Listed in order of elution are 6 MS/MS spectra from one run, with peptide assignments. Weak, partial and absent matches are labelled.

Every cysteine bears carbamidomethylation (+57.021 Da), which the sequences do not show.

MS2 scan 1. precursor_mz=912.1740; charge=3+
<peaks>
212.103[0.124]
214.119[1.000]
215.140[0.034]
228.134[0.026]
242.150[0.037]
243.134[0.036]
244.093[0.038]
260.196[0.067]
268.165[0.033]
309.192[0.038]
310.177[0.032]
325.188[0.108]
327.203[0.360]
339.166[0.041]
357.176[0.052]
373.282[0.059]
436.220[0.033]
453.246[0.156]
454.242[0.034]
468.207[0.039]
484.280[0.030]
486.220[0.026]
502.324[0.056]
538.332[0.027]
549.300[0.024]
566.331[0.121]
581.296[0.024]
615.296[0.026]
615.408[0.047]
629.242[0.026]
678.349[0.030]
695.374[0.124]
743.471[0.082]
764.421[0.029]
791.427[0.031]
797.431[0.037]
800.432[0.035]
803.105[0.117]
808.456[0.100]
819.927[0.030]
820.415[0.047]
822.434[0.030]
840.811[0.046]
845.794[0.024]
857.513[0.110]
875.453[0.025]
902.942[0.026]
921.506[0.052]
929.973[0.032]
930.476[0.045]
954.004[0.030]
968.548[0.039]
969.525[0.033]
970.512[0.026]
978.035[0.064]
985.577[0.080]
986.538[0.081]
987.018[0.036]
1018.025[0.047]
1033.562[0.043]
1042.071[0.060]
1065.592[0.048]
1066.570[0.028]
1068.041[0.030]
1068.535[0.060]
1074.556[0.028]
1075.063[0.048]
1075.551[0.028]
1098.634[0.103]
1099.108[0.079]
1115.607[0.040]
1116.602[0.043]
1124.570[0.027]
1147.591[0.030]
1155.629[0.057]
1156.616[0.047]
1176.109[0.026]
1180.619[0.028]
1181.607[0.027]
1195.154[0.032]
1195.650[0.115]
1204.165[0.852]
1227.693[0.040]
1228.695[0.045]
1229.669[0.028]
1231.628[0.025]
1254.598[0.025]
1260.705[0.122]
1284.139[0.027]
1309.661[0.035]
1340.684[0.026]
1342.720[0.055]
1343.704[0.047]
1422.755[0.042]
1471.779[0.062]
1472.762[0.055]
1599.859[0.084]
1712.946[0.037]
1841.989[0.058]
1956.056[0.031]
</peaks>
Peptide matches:
* NVIPNLQIEIKEDEIQNGALEILK at M+1, 99%
Protein's organism: Psylliodes chrysocephalus
Annotation: {"b2": 214.119, "y21++": 1204.165, "b3": 327.203, "internal PNLQ": 453.246, "internal PN": 212.103, "internal PNLQIE": 695.374, "y22++": 1260.705, "internal PNLQI": 566.331, "y21+++": 803.105, "y21-NH3++": 1195.650, "y8": 857.513, "internal IPN": 325.188, "y10": 1098.634, "y14": 1599.859, "y7": 743.471, "y9": 985.577, "y2": 260.196, "y17++": 978.035, "y13": 1471.779, "y18++": 1042.071, "y3": 373.282, "y16": 1841.989, "y20++": 1155.629, "y4": 502.324, "y12": 1342.720, "y16++": 921.506, "y5": 615.408, "y11 isotope": 1228.695, "b16-NH3++": 930.476, "y18-NH3++": 1033.562, "b20++": 1116.602, "y11": 1227.693, "y9-NH3": 968.548, "b3-H2O": 309.192, "internal LQ": 242.150, "y15": 1712.946, "b17-H2O++": 987.018, "internal IE": 243.134, "y14++": 800.432, "internal IE-CO": 215.140, "y17-NH3++": 969.525, "y21-H2O++": 1195.154, "b3-NH3": 310.177, "y14-H2O++": 791.427, "y9-H2O++": 484.280, "internal DEIQ": 486.220, "internal NL": 228.134}

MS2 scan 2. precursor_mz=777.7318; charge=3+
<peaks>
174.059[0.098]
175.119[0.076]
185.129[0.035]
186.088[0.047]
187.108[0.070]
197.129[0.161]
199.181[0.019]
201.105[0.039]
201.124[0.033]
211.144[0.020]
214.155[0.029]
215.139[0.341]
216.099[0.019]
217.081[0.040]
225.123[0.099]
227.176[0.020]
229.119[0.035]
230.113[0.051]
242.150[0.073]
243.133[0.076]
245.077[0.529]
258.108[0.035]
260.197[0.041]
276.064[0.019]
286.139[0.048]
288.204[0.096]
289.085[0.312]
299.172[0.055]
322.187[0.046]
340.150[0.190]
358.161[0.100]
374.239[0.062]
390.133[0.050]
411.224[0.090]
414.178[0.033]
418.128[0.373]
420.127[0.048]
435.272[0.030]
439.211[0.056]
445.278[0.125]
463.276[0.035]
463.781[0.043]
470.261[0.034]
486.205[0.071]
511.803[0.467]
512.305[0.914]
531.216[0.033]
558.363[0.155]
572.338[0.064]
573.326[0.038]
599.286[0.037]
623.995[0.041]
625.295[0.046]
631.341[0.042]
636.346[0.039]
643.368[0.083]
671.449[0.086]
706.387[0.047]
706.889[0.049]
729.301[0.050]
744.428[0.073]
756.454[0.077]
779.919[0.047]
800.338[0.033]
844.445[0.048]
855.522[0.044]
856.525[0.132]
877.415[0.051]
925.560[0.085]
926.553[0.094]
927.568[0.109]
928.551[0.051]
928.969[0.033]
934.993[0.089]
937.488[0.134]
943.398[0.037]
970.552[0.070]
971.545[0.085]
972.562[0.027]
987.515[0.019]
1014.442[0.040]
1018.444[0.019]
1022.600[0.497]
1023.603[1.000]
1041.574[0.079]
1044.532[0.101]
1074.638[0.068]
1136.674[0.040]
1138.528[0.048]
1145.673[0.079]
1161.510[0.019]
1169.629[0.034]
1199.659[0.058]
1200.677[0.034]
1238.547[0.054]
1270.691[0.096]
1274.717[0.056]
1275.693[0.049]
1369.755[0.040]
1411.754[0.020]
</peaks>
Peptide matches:
* EIDVWEFHEAFAGQILANLK at M+1, 99%
Protein's organism: Psylliodes chrysocephalus
Annotation: {"a2": 215.139, "b3-H2O": 340.150, "y5": 558.363, "y16++": 937.488, "y8": 856.525, "y4": 445.278, "y9": 927.568, "y18++": 1044.532, "b3": 358.161, "b2-H2O": 225.123, "y6": 671.449, "y11": 1145.673, "b2": 243.133, "y10": 1074.638, "y3": 374.239, "y12": 1274.717, "b4-H2O": 439.211, "internal GQI": 299.172, "b10-H2O": 1238.547, "y13++ isotope": 706.889, "y15++": 844.445, "y14++": 779.919, "y13++": 706.387, "b5-H2O": 625.295, "y2": 260.197, "y16-NH3++": 928.969, "internal EFH": 414.178, "y13": 1411.754}

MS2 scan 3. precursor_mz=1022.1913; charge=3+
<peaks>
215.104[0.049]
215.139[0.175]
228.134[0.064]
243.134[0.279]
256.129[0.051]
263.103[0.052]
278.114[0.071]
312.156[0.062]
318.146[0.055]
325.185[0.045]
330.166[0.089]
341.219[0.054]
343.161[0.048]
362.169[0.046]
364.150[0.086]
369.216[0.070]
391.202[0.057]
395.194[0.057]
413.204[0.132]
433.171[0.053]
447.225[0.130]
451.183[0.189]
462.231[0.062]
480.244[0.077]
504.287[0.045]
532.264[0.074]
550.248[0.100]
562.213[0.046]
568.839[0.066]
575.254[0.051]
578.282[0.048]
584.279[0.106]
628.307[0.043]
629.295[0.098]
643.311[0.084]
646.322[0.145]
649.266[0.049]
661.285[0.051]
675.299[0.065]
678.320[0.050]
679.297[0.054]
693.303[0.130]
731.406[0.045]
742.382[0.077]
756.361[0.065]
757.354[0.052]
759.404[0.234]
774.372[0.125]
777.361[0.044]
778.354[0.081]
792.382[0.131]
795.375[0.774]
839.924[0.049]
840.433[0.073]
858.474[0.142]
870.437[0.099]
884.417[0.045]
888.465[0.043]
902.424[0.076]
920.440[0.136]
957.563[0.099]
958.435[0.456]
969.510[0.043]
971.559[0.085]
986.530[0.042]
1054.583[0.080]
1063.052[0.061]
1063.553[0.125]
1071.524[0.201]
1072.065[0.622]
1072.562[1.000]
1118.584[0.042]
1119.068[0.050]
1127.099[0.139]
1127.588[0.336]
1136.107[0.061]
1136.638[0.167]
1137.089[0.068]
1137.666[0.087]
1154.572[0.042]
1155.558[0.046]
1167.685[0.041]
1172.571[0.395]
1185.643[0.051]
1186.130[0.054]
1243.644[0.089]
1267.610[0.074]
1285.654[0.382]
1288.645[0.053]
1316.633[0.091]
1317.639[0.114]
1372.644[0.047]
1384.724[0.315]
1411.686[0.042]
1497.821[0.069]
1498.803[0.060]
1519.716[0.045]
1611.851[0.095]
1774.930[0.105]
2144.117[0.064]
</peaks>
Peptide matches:
* LESTFDVQPGTIYNIVLTLYPNHGQDK at M+2, 99%
Protein's organism: Psylliodes chrysocephalus
Annotation: {"y19++ isotope": 1072.562, "y7": 795.375, "y19++": 1072.065, "y8": 958.435, "y10": 1172.571, "y11": 1285.654, "y20-NH3++": 1127.588, "y12": 1384.724, "b2": 243.134, "y9": 1071.524, "internal STFD": 451.183, "a2": 215.139, "internal PGTIYN": 646.322, "b8": 920.440, "b4-H2O": 413.204, "b7": 792.382, "y4": 447.225, "b6": 693.303, "b7-H2O": 774.372, "y19-NH3++": 1063.553, "y5": 584.279, "y15": 1774.930, "y14": 1611.851, "b3": 330.166, "internal TFD": 364.150, "y7-NH3": 778.354, "b8-H2O": 902.424, "internal YN": 278.114, "internal PGTI": 369.216, "y13": 1497.821, "b6-H2O": 675.299, "internal VQ": 228.134, "b3-H2O": 312.156, "y19-H2O++": 1063.052, "b12": 1288.645, "internal FD": 263.103, "internal PGT": 256.129, "internal PNHGQD": 649.266, "internal DV": 215.104, "b5": 578.282, "internal DVQ": 343.161, "internal FDV": 362.169, "internal VQP": 325.185, "y7-H2O": 777.361}

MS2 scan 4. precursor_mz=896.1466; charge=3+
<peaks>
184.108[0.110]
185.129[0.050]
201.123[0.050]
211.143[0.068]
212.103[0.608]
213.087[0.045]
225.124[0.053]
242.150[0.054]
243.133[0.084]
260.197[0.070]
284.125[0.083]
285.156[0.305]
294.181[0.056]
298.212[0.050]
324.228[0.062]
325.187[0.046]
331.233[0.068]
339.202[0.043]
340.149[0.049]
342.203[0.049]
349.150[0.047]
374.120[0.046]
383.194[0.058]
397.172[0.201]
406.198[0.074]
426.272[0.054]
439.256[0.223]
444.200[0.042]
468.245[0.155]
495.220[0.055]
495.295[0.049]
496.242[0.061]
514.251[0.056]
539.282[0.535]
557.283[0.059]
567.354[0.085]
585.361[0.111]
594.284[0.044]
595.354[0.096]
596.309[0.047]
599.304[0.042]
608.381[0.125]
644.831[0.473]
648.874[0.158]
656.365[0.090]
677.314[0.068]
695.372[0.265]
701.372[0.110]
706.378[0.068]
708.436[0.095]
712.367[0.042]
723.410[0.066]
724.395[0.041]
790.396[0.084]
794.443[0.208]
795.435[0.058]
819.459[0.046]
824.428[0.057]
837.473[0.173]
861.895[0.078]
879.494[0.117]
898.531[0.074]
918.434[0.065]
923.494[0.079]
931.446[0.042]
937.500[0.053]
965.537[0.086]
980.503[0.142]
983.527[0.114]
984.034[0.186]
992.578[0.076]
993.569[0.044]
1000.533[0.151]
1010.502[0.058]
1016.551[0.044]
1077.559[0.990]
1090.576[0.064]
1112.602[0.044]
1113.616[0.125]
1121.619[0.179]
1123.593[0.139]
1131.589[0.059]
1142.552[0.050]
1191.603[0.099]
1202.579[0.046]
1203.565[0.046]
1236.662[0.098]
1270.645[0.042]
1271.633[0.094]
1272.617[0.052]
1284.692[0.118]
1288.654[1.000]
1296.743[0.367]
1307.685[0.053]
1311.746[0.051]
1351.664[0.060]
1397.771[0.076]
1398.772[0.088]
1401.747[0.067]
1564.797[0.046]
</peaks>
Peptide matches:
* GVQPLLDGVLEYLPNPGEVSNYALK at M+1, 99%
Protein's organism: Psylliodes chrysocephalus
Annotation: {"y12": 1288.654, "y10": 1077.559, "internal PN": 212.103, "y10++": 539.282, "y12++": 644.831, "b3": 285.156, "y6": 695.372, "internal PLLD": 439.256, "y7": 794.443, "b11": 1121.619, "y9": 980.503, "b6": 608.381, "b12": 1284.692, "b9": 879.494, "internal PN-CO": 184.108, "y13++": 701.372, "y11": 1191.603, "y12-NH3": 1271.633, "b13 isotope": 1398.772, "internal LE": 243.133, "internal PGE": 284.125, "y8": 923.494, "b13": 1397.771, "b10": 992.578, "internal LEY": 406.198, "y2": 260.197, "b7-NH3": 706.378, "y3": 331.233, "internal PL": 211.143, "y13": 1401.747, "b7": 723.410, "internal PLL": 324.228, "internal PGEV": 383.194, "internal PNPGE": 495.220, "internal LE-H2O": 225.124, "internal AL": 185.129, "b5": 495.295, "internal LLD": 342.203, "y11++": 596.309, "internal NYA": 349.150, "internal VQP": 325.187, "y14": 1564.797, "internal QPL": 339.202, "y12-H2O": 1270.645}

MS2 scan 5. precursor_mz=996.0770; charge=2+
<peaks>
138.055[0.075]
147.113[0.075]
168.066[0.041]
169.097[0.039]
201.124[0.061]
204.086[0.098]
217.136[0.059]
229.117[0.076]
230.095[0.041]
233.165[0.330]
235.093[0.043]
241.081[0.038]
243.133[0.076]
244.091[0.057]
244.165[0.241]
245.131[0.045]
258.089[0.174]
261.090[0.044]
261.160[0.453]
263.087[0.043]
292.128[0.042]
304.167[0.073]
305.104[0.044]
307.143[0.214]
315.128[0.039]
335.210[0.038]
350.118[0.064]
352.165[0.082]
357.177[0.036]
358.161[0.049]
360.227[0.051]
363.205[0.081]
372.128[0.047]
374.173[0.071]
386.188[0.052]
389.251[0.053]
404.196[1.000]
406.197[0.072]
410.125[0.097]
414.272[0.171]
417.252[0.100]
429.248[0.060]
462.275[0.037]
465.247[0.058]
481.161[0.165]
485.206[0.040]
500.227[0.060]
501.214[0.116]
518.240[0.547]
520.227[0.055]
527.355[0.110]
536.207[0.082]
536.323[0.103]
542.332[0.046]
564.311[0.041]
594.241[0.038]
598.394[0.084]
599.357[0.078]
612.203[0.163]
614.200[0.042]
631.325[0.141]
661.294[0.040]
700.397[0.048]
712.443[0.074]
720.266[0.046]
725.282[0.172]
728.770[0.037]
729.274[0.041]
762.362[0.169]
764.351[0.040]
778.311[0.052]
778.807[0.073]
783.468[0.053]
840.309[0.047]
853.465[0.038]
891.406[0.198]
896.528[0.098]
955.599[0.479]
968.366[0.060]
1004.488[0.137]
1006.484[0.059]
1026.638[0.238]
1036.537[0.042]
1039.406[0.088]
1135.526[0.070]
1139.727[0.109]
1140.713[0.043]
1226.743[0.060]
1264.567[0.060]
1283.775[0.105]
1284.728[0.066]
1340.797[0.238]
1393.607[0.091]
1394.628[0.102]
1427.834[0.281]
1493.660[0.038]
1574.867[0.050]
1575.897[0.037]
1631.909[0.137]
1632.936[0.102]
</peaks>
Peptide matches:
* FLVGFSGGSLAPFLALGLPK, 75%
* other, 25%
Annotation: {"y9": 955.599, "b2": 261.160, "a2": 233.165, "y15": 1427.834, "y2": 244.165, "y10": 1026.638, "y14": 1340.797, "y4": 414.272, "y17": 1631.909, "y5": 527.355, "y11": 1139.727, "y13": 1283.775, "a5": 536.323, "b4": 417.252, "y6": 598.394, "internal PFLALG": 599.357, "y1": 147.113, "internal VGF": 304.167, "internal LAPF": 429.248, "y12": 1226.743, "b3": 360.227, "y16": 1574.867, "internal PFLAL": 542.332, "b11": 1036.537, "internal GFS": 292.128, "b5": 564.311}

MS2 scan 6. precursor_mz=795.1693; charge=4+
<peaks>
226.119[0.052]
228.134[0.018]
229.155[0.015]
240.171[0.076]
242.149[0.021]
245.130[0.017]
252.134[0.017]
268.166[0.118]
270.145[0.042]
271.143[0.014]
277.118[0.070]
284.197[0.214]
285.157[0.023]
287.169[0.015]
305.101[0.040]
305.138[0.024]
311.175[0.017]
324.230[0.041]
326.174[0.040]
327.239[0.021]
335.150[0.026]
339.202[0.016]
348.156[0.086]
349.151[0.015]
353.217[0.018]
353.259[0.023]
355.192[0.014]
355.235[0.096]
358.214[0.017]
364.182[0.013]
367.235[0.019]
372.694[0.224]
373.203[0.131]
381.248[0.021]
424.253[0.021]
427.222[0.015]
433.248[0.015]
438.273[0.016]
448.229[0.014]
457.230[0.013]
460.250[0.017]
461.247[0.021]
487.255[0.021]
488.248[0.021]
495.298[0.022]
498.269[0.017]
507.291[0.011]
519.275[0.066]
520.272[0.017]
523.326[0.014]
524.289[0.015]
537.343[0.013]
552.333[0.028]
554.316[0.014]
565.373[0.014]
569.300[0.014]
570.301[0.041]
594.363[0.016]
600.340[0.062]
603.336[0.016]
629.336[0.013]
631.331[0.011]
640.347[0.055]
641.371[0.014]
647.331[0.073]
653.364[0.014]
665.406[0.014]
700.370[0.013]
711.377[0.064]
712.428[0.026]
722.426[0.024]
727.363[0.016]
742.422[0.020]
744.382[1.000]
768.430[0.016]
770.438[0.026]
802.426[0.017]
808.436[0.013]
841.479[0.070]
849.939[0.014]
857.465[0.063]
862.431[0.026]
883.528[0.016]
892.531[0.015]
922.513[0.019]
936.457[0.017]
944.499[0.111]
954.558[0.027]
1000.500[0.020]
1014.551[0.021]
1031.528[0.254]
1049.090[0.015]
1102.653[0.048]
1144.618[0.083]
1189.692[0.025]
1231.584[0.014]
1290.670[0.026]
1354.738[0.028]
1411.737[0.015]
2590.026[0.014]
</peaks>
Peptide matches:
* LVAAPLFELFDNSQGYGPIISSLPQALCR at M+1, 95%
Protein's organism: Psylliodes chrysocephalus
Annotation: {"y6": 744.382, "y9": 1031.528, "y6++": 372.694, "b3": 284.197, "internal GPI": 268.166, "y8": 944.499, "b4": 355.235, "y10": 1144.618, "y5": 647.331, "internal FE": 277.118, "b8": 841.479, "y4": 519.275, "y7": 857.465, "internal PLFEL": 600.340, "internal PQ": 226.119, "internal PII": 324.230, "y12": 1354.738, "b9": 954.558, "b7": 712.428, "y2": 335.150, "internal VAA": 242.149, "a4": 327.239, "internal GPII": 381.248, "internal PLFE": 487.255, "internal AAPL": 353.217, "internal PLF": 358.214, "internal LPQ": 339.202, "y6-NH3": 727.363, "internal QGY": 349.151, "b6": 565.373, "y3": 448.229, "y6-NH3++": 364.182}

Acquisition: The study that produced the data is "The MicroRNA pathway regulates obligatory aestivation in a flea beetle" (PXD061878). The sample derives from Psylliodes chrysocephalus. The study asks whether the microRNA pathway regulates obligatory summer dormancy (aestivation) in the cabbage stem flea beetle. Female adults fed dsRNA against Dicer-1 and Drosha, or control dsRNA against GFP, were sampled before aestivation (5 days) and during aestivation (15 days), with controls also at 30 days. Whole-body proteomes were compared by label-free quantification. The sample: material: whole body, adult females (pool of 4). enzyme=trypsin. Fragmentation by HCD; spectra measured on Q Exactive.